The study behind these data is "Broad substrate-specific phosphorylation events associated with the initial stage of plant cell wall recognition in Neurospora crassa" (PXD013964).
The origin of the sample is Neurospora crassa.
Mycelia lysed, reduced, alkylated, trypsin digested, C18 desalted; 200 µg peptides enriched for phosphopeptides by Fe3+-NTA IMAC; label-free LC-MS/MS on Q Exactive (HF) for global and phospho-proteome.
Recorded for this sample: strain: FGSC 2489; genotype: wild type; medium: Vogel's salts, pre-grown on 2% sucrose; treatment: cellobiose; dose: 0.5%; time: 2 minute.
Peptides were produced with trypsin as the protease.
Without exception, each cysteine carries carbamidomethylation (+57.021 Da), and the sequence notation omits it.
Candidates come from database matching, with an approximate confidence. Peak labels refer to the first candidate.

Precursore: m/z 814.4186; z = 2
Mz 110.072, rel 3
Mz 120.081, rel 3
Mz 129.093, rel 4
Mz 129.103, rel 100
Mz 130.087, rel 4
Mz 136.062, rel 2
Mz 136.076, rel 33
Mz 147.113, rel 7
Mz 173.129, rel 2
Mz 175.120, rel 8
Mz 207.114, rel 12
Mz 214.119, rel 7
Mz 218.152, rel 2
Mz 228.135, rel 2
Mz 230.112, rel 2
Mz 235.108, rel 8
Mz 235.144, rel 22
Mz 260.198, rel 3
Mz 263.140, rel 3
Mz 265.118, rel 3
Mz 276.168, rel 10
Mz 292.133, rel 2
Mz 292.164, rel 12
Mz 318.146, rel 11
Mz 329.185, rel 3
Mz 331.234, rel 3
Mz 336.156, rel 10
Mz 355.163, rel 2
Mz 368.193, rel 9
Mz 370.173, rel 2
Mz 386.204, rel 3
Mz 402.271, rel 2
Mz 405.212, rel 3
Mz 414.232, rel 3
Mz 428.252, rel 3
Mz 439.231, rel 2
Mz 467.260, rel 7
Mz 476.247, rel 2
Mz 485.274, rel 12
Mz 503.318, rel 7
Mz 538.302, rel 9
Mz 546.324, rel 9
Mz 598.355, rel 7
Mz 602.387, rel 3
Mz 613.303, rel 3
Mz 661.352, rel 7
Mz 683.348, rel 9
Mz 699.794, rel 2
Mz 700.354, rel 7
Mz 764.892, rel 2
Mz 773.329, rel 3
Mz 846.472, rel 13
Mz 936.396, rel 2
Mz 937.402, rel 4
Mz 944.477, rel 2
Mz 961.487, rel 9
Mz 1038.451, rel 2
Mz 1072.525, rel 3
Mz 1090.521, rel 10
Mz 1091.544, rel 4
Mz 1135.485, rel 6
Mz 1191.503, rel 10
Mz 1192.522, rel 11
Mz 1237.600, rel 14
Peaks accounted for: y1 (147.11); y2 (260.20); y5 (546.32); y6 (661.35); y8 (846.47); y9 (961.49); y10 (1090.52); y11 (1237.60); y12^2 (683.35); y13^2 (764.89); b2 (263.14); b4 (538.30); y1-18 (129.10); y1-17 (130.09); y9-17 (944.48); y10-18 (1072.53); a2 (235.14); int(KFE) (405.21); int(YKF) (439.23); immonium F (120.08); immonium Y (136.08)
Best hit: VYKFEDGKDGQTIK - 99%
Modifications: none | Precursor mass error: -1.7 ppm | Bonds covered: 10 of 13 | Taxon: Neurospora crassa | Observed mass: 1626.823 Da | Order taken from the database: G7-K8, G10-T12